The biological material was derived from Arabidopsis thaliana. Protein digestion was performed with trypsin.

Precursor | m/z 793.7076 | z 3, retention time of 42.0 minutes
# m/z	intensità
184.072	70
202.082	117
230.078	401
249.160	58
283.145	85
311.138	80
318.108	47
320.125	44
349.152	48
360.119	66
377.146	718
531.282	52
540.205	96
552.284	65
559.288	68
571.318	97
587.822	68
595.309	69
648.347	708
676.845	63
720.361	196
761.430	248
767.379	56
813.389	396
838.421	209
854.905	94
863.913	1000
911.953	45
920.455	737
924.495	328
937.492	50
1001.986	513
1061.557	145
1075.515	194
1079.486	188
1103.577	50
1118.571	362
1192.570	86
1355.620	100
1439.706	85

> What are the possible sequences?
NDFYITGESYAGHYIPAFASR, high

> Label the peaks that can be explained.
a2	202.082
b2	230.078
internal-FY-CO	283.145
internal-FY	311.138
a3	349.152
b3-NH3	360.119
b3	377.146
y9++	531.282
b4	540.205
y11++	595.309
y6	648.347
y12++	676.845
y13++	720.361
y7	761.430
y15++	813.389
y16-H2O++	854.905
y16++	863.913
y17++	920.455
y8	924.495
y18++	1001.986
y9	1061.557
y19++	1075.515
y10	1118.571
y13	1439.706